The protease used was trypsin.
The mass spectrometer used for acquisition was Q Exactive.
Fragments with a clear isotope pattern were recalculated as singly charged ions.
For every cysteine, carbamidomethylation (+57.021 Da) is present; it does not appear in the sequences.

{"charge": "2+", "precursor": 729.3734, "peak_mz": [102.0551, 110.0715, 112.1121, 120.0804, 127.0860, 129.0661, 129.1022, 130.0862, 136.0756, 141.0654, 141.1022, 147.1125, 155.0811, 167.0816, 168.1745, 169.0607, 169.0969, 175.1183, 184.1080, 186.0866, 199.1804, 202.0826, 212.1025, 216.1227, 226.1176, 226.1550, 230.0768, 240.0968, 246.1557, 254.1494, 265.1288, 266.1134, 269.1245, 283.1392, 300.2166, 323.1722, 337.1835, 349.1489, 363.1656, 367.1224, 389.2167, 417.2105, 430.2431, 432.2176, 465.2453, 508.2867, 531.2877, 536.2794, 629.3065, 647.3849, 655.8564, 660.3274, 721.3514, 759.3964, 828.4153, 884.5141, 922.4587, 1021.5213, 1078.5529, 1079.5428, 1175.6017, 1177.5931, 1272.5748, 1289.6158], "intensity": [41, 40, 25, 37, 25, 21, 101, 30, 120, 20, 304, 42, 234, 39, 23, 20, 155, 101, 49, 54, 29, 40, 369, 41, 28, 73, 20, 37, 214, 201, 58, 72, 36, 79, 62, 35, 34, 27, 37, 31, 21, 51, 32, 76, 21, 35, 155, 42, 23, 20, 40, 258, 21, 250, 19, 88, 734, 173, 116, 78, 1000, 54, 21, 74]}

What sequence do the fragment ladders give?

Charge 2+ and m/z 729.3734 put the neutral mass of the precursor at 1456.732 Da.

Starting from water plus a proton (19.018), the y series reads from the C-terminus:
y1 175.1183: +156.1005 = R
y2 246.1557: +71.0374 = A
y? 432.2176: +186.0619 = a gap (could be W, or A + D, or E + G, in either order)
y? 531.2877: +99.0701 = V
y? 660.3274: +129.0397 = E
y? 759.3964: +99.0690 = V
y? 922.4587: +163.0623 = Y
y? 1021.5213: +99.0626 = V
y? 1078.5529: +57.0316 = G
y? 1175.6017: +97.0488 = P
Mass difference, last y ion to MH+: 282.14 = an unassigned stretch

b ladder from the N-terminus, baseline proton = 1.007:
b2 169.0969: +168.0896 = a gap (could be A + P, in either order)
b3 283.1392: +114.0423 = N
b? 536.2794: +253.1402 = a gap (could be P + R, in either order)

Result: (168.0896 Da)NPGVYVEV(186.0619 Da)AR, incomplete where a mass is shown.

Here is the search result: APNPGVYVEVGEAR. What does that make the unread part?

168.0896 = AP (calculated 168.090)
186.0619 = GE (calculated 186.064)
Calculated mass 1456.731 Da; observed 1456.732 Da.

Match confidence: 99%
Matched peaks: y1 175.1183; y2 246.1557; y4 432.2176; y5 531.2877; y6 660.3274; y7 759.3964; y8 922.4587; y9 1021.5213; y10 1078.5529; y11 1175.6017; b2 169.0969; b3 283.1392; b6 536.2794; b3-H2O 265.1288; b3-NH3 266.1134; b4-NH3 363.1656; a2 141.1022; a6 508.2867; internal PG-CO 127.0860; internal PG 155.0811; internal PN-CO 184.1080; internal PN 212.1025; internal PGV 254.1494; internal NPG 269.1245; internal PGVY 417.2105; internal PNPGV 465.2453; immonium E 102.0551; immonium Y 136.0756